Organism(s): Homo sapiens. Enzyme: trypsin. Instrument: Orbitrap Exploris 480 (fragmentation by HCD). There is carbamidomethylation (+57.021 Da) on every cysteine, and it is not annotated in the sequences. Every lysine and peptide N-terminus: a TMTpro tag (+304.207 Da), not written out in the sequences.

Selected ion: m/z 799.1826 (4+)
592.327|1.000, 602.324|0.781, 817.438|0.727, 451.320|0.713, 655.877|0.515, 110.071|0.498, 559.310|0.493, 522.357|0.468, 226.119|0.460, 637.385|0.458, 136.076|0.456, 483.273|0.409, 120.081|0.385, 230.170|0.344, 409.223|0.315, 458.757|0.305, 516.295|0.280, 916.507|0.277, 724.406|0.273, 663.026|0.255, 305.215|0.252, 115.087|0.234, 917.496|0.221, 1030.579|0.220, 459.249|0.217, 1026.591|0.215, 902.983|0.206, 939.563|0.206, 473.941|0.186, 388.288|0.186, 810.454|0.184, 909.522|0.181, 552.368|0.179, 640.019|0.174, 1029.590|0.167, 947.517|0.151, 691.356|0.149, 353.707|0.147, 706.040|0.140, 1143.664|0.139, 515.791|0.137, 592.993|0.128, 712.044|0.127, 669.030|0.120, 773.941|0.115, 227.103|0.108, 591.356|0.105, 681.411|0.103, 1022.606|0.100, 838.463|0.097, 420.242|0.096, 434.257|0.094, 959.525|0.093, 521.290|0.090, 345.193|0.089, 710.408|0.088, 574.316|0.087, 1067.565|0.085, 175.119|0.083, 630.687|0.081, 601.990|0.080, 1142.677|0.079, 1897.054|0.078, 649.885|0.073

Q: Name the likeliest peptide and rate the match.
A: DSIEKEHVEEISELFYDAK (confident)

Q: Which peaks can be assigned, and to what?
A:
110.071: Imm-H
120.081: Imm-F
136.076: Imm-Y
305.215: cleaved tag
420.242: b(1)
451.320: y(1)
483.273: b(7)^3+
516.295: b(8)^3+
522.357: y(2)
559.310: b(9)^3+
591.356: b(5)^2+
602.324: b(10)^3+
637.385: y(3)
640.019: b(11)^3+
655.877: b(6)^2+
669.030: b(12)^3+
712.044: b(13)^3+
724.406: b(7)^2+
773.941: b(8)^2+
838.463: b(9)^2+
902.983: b(10)^2+
947.517: y(5)
959.525: b(11)^2+
1067.565: b(13)^2+
Looks chimeric with: ESAPQVLLPEEEKIIVEETK [z=4] - b(2) 521.290, y(2) 552.368, b(3) 592.327, y(3) 681.411, y(4) 810.454, b(5) 817.438, y(5) 909.522, b(6) 916.507, y(6) 1022.606, b(7) 1029.590, b(8) 1142.677